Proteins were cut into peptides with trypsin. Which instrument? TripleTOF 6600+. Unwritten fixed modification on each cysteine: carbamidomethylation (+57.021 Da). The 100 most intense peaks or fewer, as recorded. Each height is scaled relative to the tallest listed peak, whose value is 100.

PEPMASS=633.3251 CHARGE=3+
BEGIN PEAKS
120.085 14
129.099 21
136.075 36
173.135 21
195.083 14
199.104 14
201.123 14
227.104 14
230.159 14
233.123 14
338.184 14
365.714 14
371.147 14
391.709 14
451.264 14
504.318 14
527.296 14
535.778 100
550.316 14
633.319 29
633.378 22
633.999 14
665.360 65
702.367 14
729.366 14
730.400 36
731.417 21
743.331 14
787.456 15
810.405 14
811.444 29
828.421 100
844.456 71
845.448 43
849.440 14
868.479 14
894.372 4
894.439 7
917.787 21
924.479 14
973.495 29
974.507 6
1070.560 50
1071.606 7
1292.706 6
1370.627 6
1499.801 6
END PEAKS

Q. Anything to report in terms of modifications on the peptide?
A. No, nothing to report.

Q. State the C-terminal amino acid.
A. Residue: lysine (K).

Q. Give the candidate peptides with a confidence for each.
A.
- THVLVDYPEGGPEPLFK: 98%

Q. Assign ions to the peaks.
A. Imm-Y at 136.075 | internal-PE at 227.104 | b3+ at 338.184 | y6++ at 365.714 | b4+ at 451.264 | y4+ at 504.318 | y10++ at 535.778 | b6+ at 665.360 | y6+ at 730.400 | b7-H2O+ at 810.405 | b7+ at 828.421 | y8+ at 844.456 | y9+ at 973.495 | y10+ at 1070.560